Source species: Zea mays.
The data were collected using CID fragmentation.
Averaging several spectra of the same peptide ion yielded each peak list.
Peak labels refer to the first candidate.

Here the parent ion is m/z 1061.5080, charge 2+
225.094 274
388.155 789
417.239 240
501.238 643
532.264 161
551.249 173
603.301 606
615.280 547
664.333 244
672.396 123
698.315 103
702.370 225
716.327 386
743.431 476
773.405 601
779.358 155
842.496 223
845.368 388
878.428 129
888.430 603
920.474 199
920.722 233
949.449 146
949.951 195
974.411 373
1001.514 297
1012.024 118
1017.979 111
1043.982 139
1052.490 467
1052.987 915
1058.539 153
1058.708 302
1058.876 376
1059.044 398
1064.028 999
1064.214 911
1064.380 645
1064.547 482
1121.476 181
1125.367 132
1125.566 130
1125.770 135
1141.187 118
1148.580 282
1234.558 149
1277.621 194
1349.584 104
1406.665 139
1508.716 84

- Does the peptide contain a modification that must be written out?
  Modifications to report: none.

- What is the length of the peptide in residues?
  Residue count: 18.

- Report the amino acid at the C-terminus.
  The residue is arginine (R).

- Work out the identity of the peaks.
  417.239 y3 +ELR, 532.264 y4 +D, 603.301 y5 +A, 702.370 y6 +V, 773.405 y7 +A, 888.430 y8 +D, 1001.514 y9 +I, 1148.580 y10 +F, 1277.621 y11 +E, 1406.665 y12 +E, 949.449 y16^2, 1017.979 y17^2 +H, 225.094 b2 +SH, 388.155 b3 +Y, 501.238 b4 +L, 615.280 b5 +N, 716.327 b6 +T, 845.368 b7 +E, 974.411 b8 +E, 1121.476 b9 +F, 1234.558 b10 +I, 1349.584 b11 +D, 698.315 b6-18, 1052.490 prec-18^2, 1052.987 prec-17^2, 949.951 y16^2+i

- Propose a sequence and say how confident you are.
  SHYLNTEEFIDAVADELR
Probability correct: 0.99

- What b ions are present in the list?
  b2, b3, b4, b5, b6, b7, b8, b9, b10 and b11.

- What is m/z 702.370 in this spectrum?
  That's y6 at m/z 702.370, in other words the last 6 residues (VADELR), charge 1+.

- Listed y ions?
  y3, y4, y5, y6, y7, y8, y9, y10, y11, y12, y16 and y17.